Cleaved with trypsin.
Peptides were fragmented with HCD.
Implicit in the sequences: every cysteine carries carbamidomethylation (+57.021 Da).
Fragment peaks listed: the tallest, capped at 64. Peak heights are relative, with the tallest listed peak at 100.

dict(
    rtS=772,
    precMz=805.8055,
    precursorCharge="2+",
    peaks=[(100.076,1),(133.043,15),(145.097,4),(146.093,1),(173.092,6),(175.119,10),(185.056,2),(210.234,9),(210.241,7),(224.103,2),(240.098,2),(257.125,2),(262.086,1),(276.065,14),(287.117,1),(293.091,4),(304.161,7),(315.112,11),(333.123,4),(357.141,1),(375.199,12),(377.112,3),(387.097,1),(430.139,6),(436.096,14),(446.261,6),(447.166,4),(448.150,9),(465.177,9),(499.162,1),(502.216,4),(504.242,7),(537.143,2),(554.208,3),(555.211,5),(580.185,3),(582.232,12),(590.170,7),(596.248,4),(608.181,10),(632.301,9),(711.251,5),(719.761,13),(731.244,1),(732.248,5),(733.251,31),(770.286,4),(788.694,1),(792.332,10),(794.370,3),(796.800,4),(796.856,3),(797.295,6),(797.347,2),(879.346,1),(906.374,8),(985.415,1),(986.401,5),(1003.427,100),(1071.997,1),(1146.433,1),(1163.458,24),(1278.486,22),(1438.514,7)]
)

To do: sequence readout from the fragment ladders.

A neutral mass of 1609.596 Da follows from the precursor at m/z 805.8055 with charge 2+.

The y series goes from the C-terminus, and its starting value is water plus a proton (19.018):
y1 175.119: +156.101 = R
y2 304.161: +129.042 = E
y3 375.199: +71.038 = A
y4 504.242: +129.043 = E
y5 632.301: +128.059 = Q
y6 792.332: +160.031 = C(+57.02)
y7 906.374: +114.042 = N
y8 1003.427: +97.053 = P
y9 1163.458: +160.031 = C(+57.02)
y10 1278.486: +115.028 = D
y11 1438.514: +160.028 = C(+57.02)
From the last y ion up to MH+: 172.09 = tentatively A + T, order unknown

b-ion series, N-terminus onward, starting at 1.007 (a proton):
b2 173.092: +172.085 = tentatively A + T, order unknown
b3 333.123: +160.031 = C(+57.02)
b4 448.150: +115.027 = D
b5 608.181: +160.031 = C(+57.02)

Together the steps give [172.085 Da]CDCPNCQEAER, with each open stretch written as its mass.

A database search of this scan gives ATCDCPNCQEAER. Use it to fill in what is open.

172.085 Da is AT, whose residues add up to 172.085.
Its calculated mass is 1609.592 Da, and the precursor gives 1609.596.

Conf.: 0.99
Ion assignments: 175.119 (y1), 304.161 (y2), 375.199 (y3), 504.242 (y4), 632.301 (y5), 792.332 (y6), 906.374 (y7), 1003.427 (y8), 502.216 (y8 2+), 1163.458 (y9), 582.232 (y9 2+), 1278.486 (y10), 1438.514 (y11), 719.761 (y11 2+), 770.286 (y12 2+), 173.092 (b2), 333.123 (b3), 448.150 (b4), 608.181 (b5), 985.415 (y8-H2O), 986.401 (y8-NH3), 1146.433 (y9-NH3), 711.251 (y11-NH3 2+), 315.112 (b3-H2O), 430.139 (b4-H2O), 590.170 (b5-H2O), 145.097 (a2), 580.185 (a5), 796.800 (p-H2O 2+), 797.295 (p-NH3 2+), 262.086 (int. TC), 276.065 (int. CD), 377.112 (int. TCD), 436.096 (int. CDC), 537.143 (int. TCDC), 133.043 (C(cam) immonium)